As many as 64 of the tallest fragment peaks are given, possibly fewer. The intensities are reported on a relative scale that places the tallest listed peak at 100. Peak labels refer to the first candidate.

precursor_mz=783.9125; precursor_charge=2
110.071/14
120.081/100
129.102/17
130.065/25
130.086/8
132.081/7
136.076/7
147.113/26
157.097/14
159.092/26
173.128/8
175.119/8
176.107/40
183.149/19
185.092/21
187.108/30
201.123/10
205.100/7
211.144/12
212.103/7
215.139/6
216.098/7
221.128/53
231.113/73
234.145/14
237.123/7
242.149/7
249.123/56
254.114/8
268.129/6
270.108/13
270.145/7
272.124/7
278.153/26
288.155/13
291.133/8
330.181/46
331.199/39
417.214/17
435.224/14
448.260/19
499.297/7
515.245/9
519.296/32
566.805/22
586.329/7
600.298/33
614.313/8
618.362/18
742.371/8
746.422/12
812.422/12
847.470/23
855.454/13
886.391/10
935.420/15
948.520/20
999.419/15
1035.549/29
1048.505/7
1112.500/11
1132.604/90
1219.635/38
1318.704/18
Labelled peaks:
mz,ion
147.113,y1 +K
278.153,y2 +M
448.260,y4 +GI
519.296,y5 +A
618.362,y6 +V
746.422,y7 +Q
847.470,y8 +T
948.520,y9 +T
1035.549,y10 +S
1132.604,y11 +P
566.805,y11++
1219.635,y12 +S
1318.704,y13 +V
249.123,b2 +FT
435.224,b4 +VS
129.102,y1-H2O
130.086,y1-NH3
231.113,b2-H2O
330.181,b3-H2O
417.214,b4-H2O
221.128,a2
157.097,SP-CO internal
173.128,TV-CO internal
185.092,SP internal
187.108,VS internal
201.123,TV internal
242.149,AGI internal
254.114,SPS-H2O internal
270.145,TVS-H2O internal
272.124,SPS internal
288.155,TVS internal
515.245,PSTTQ internal
614.313,PSTTQV internal
120.081,imm(F)
Proposed sequence: FTVSPSTTQVAGIMK
Probability: 0.99
Lower-ranked matches: -
PTMs: none | Molecular formula: C69H115N17O22S | Share of listed intensity explained: 69% | Backbone bonds with an ion: 12 of 14 | Measured neutral mass: 1565.810 Da

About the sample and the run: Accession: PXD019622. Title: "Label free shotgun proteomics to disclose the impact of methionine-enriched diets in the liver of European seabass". Material from Dicentrarchus labrax was analysed. The sample: material: liver; time: 85 days of feeding. Enzymatic digestion was performed using trypsin. Acquisition was done on Q Exactive.